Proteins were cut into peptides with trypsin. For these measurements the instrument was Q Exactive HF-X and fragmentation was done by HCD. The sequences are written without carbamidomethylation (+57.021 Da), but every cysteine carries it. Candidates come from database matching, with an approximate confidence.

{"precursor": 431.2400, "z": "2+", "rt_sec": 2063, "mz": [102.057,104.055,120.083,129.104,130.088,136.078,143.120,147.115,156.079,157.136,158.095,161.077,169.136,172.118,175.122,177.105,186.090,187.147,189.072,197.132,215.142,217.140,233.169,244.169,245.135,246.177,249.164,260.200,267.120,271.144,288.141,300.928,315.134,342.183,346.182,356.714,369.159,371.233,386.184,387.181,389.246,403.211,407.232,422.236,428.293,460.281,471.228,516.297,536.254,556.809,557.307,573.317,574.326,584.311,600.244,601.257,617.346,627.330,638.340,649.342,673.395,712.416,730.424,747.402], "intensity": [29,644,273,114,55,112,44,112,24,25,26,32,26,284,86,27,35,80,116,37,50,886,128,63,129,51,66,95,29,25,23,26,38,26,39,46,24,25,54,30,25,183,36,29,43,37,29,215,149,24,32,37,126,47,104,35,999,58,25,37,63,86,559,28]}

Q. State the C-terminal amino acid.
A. Arginine (R)

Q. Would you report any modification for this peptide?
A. No reportable modification.

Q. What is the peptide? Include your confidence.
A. MLTINNR
Match probability: 0.99
Competing matches: n/a

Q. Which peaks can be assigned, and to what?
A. imm. M at 104.055; y1-NH3 at 158.095; y1 at 175.122; int(LT-CO) at 187.147; int(LT-H2O) at 197.132; int(LT) at 215.142; a2 at 217.140; b2 at 245.135; int(INN) at 342.183; b3 at 346.182; y6-H2O(2+) at 356.714; y3-NH3 at 386.184; y3 at 403.211; precursor-H2O(2+) at 422.236; y4 at 516.297; b5 at 573.317; y5 at 617.346; y6-H2O at 712.416; y6 at 730.424
Likely interfering peptide: MGVNAELK (2+, m/z 431.24): y1 at 147.115; b2 at 189.072; y2 at 260.200; b3 at 288.141; y3 at 389.246; y4 at 460.281; y5 at 574.326; y6 at 673.395